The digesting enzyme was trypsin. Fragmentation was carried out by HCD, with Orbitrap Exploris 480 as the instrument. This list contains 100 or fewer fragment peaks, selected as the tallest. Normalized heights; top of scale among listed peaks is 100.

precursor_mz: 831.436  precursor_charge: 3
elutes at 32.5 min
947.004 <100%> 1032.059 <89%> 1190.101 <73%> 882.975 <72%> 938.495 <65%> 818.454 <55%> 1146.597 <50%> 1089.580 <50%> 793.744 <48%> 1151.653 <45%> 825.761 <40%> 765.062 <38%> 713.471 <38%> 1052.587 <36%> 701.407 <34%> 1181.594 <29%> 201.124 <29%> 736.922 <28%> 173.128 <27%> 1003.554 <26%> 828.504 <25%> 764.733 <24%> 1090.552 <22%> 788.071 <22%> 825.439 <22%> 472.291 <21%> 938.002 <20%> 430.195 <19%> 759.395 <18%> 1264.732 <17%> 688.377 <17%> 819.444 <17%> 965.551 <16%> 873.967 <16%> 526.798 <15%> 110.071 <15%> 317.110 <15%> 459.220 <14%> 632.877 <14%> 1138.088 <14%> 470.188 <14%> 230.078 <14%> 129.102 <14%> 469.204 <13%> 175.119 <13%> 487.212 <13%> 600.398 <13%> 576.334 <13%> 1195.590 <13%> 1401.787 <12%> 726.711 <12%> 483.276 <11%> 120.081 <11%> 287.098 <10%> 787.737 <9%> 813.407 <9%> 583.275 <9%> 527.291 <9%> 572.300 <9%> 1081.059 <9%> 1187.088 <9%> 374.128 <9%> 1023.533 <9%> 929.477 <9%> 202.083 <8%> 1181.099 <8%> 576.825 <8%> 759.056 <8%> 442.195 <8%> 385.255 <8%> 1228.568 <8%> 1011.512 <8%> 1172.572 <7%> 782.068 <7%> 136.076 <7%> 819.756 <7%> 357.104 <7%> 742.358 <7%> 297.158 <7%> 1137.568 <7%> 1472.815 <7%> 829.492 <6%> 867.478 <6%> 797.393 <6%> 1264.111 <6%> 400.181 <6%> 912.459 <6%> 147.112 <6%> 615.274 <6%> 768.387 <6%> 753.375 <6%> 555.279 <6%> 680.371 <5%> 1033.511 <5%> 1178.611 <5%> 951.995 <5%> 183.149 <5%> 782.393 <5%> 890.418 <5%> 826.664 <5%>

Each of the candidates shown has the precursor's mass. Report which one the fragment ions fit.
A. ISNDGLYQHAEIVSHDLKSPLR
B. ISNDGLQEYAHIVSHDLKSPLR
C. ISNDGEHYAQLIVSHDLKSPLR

Selected: B, ISNDGLQEYAHIVSHDLKSPLR.

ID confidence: high
Ions assigned:
| m/z | ion |
|---|---|
| 110.071 | H immonium |
| 136.076 | Y immonium |
| 173.128 | a2 |
| 175.119 | y1 |
| 201.124 | b2 |
| 202.083 | internal SN |
| 230.078 | internal ND |
| 287.098 | internal NDG |
| 297.158 | b3-H2O |
| 317.110 | internal SND |
| 385.255 | y3 |
| 400.181 | internal NDGL |
| 430.195 | b4 |
| 459.220 | a5 |
| 469.204 | b5-H2O |
| 470.188 | b5-NH3 |
| 472.291 | y4 |
| 483.276 | y8^2 |
| 487.212 | b5 |
| 526.798 | y9^2 |
| 576.334 | y10^2 |
| 583.275 | b6-NH3 |
| 632.877 | y11^2 |
| 701.407 | y12^2 |
| 713.471 | y6 |
| 726.711 | y19^3 |
| 736.922 | y13^2 |
| 764.733 | y20^3 |
| 765.062 | y20^3+i |
| 793.744 | y21^3 |
| 818.454 | y14^2 |
| 825.439 | prec-H2O^3 |
| 825.761 | prec-NH3^3 |
| 828.504 | y7 |
| 873.967 | y15-H2O^2 |
| 882.975 | y15^2 |
| 890.418 | b16^2 |
| 938.002 | y16-H2O^2 |
| 938.495 | y16-NH3^2 |
| 947.004 | y16^2 |
| 965.551 | y8 |
| 1003.554 | y17^2 |
| 1023.533 | y18-NH3^2 |
| 1032.059 | y18^2 |
| 1052.587 | y9 |
| 1081.059 | y19-NH3^2 |
| 1089.580 | y19^2 |
| 1137.568 | y20-H2O^2 |
| 1138.088 | y20-NH3^2 |
| 1146.597 | y20^2 |
| 1151.653 | y10 |
| 1181.099 | y21-H2O^2 |
| 1181.594 | y21-NH3^2 |
| 1190.101 | y21^2 |
| 1228.568 | b11 |
| 1264.732 | y11 |
| 1401.787 | y12 |
| 1472.815 | y13 |